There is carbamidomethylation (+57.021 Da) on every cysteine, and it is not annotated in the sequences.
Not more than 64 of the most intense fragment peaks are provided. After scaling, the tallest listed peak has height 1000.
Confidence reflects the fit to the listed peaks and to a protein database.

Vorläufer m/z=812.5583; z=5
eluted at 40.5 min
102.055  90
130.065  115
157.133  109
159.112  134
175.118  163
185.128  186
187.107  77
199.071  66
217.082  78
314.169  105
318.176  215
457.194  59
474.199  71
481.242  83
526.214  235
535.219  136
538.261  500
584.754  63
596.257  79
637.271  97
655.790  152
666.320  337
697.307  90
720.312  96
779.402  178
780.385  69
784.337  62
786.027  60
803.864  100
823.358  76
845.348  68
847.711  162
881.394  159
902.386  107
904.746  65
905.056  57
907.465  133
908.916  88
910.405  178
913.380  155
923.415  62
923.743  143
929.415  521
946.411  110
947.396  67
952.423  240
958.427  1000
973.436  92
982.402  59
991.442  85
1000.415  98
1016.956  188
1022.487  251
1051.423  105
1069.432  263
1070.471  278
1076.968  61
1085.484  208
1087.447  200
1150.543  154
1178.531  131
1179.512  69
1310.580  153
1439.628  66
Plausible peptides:
- GSAGHWTSESSVSGSTGQWHSESGSFRPDSPGSGNARPNN [90%]
Modified residues: none
Theoretical neutral mass: 4057.7560 Da
Precursor mass error: -0.2 ppm
Protein: Fibrinogen alpha chain (FGA, P02671)
Taxon: Homo sapiens
Neutral mass: 4057.755 Da
Order taken from the database: G1-W6, G17-Q18, S23-N40
Peak annotations:
102.055  90 [E immonium]
130.065  115 [unassigned]
157.133  109 [unassigned]
159.112  134 [int. SV-CO]
175.118  163 [unassigned]
185.128  186 [unassigned]
187.107  77 [int. SV]
199.071  66 [int. SE-H2O]
217.082  78 [int. SE]
314.169  105 [unassigned]
318.176  215 [unassigned]
457.194  59 [b(9)(2+)]
474.199  71 [unassigned]
481.242  83 [unassigned]
526.214  235 [unassigned]
535.219  136 [b(11)-H2O(2+)]
538.261  500 [unassigned]
584.754  63 [b(12)-H2O(2+)]
596.257  79 [b(6)]
637.271  97 [b(13)(2+)]
655.790  152 [unassigned]
666.320  337 [unassigned]
697.307  90 [b(7)]
720.312  96 [unassigned]
779.402  178 [unassigned]
780.385  69 [unassigned]
784.337  62 [b(8)]
786.027  60 [y(22)(3+)]
803.864  100 [unassigned]
823.358  76 [unassigned]
845.348  68 [unassigned]
847.711  162 [y(24)(3+)]
881.394  159 [y(25)(3+)]
902.386  107 [unassigned]
904.746  65 [unassigned]
905.056  57 [unassigned]
907.465  133 [unassigned]
908.916  88 [y(18)(2+)]
910.405  178 [y(26)(3+)]
913.380  155 [b(9)]
923.415  62 [unassigned]
923.743  143 [unassigned]
929.415  521 [y(27)(3+)]
946.411  110 [unassigned]
947.396  67 [unassigned]
952.423  240 [unassigned]
958.427  1000 [y(28)(3+)]
973.436  92 [y(19)(2+)]
982.402  59 [b(10)-H2O]
991.442  85 [y(29)(3+)]
1000.415  98 [b(10)]
1016.956  188 [y(20)(2+)]
1022.487  251 [unassigned]
1051.423  105 [unassigned]
1069.432  263 [b(11)-H2O]
1070.471  278 [unassigned]
1076.968  61 [y(21)-NH3(2+)]
1085.484  208 [y(21)(2+)]
1087.447  200 [b(11)]
1150.543  154 [unassigned]
1178.531  131 [y(22)(2+)]
1179.512  69 [unassigned]
1310.580  153 [unassigned]
1439.628  66 [unassigned]

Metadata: The sample material stems from Homo sapiens. Conditions of this sample: material: ejaculated spermatozoa. The fragments were produced by HCD.